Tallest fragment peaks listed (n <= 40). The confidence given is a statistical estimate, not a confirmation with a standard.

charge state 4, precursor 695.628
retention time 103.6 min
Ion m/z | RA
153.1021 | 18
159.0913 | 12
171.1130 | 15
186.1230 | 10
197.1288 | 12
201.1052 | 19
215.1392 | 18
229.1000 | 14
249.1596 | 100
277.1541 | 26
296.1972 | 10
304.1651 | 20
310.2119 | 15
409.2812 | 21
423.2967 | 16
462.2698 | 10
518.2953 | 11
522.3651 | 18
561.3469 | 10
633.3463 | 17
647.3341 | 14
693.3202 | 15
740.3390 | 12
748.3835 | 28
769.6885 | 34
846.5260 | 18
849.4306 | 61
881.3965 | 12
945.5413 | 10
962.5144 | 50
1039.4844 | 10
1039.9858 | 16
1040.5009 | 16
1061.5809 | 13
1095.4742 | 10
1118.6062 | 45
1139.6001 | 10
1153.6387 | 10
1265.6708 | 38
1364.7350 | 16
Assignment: YLYGKIVTGTGYVVFGVITTENEKK 90%
Modified residues: none
Molecular formula: C130H203N29O38
Precursor neutral mass: 2778.483 Da
Order not fixed by the main ion series: Y1-L2, Y3-V13, N22-K25
Explained peaks:
186.1230,int GK
197.1288,int IT-18
215.1392,int IT
249.1596,a2
277.1541,b2
304.1651,b5-18(2+)
462.2698,int LYGK
518.2953,y4
633.3463,y11(2+)
647.3341,y5
748.3835,y6
849.4306,y7
962.5144,y8
1061.5809,y9
1118.6062,y10
1265.6708,y11
1364.7350,y12

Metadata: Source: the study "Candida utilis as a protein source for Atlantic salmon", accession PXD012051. The material is from Salmo salar. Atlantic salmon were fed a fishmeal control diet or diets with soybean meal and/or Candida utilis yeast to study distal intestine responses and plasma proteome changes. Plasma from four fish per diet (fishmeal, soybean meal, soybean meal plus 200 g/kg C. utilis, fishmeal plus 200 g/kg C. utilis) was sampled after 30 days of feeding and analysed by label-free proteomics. Experimental condition: material: blood plasma. Proteolytic enzyme: trypsin. MS/MS acquired on Q Exactive.